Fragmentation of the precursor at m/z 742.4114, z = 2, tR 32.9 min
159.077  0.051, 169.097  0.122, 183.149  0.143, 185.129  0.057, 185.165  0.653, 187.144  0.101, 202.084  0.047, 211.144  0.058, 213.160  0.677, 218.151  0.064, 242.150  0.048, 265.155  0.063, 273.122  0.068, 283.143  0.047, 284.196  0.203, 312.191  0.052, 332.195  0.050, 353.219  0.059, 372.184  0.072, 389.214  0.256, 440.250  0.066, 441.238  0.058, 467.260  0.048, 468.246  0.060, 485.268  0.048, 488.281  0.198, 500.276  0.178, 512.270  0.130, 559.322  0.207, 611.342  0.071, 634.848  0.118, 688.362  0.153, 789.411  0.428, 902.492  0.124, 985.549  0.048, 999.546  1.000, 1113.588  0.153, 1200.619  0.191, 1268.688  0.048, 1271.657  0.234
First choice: VLASNPITEAVGNAK - confident
Modifications: none
Formula: C64H110N18O22
Precursor error: +2.7 ppm
Share of listed intensity explained: 88%
Precursor neutral mass: 1482.808 Da
Residues the ladder does not order: V1-L2, A14-K15
Assignments:
159.077  0.051 [AS internal], 169.097  0.122 [unassigned], 183.149  0.143 [PI-28 internal], 185.129  0.057 [LA internal], 185.165  0.653 [a2], 187.144  0.101 [unassigned], 202.084  0.047 [SN internal], 211.144  0.058 [PI internal], 213.160  0.677 [b2], 218.151  0.064 [y2], 242.150  0.048 [unassigned], 265.155  0.063 [unassigned], 273.122  0.068 [unassigned], 283.143  0.047 [unassigned], 284.196  0.203 [b3], 312.191  0.052 [PIT internal], 332.195  0.050 [y3], 353.219  0.059 [b4-18], 372.184  0.072 [y4-17], 389.214  0.256 [y4], 440.250  0.066 [unassigned], 441.238  0.058 [unassigned], 467.260  0.048 [b5-18], 468.246  0.060 [b5-17], 485.268  0.048 [b5], 488.281  0.198 [y5], 500.276  0.178 [y10^2], 512.270  0.130 [PITEA internal], 559.322  0.207 [y6], 611.342  0.071 [PITEAV internal], 634.848  0.118 [unassigned], 688.362  0.153 [y7], 789.411  0.428 [y8], 902.492  0.124 [y9], 985.549  0.048 [unassigned], 999.546  1.000 [y10], 1113.588  0.153 [y11], 1200.619  0.191 [y12], 1268.688  0.048 [unassigned], 1271.657  0.234 [y13]

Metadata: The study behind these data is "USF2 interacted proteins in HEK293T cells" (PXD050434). The sample is from Homo sapiens. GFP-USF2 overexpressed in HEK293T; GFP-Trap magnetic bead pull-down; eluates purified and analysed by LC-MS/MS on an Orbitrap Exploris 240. Sample conditions: strain: HEK293T; material: cells; genotype: overexpression of GFP-USF2; treatment: GFP-Trap pull-down (bait GFP-USF2); extract: GFP-Trap eluate. Enzyme used for proteolysis: trypsin. Mass spectrometer: Orbitrap Exploris 240. Fragmentation method: HCD.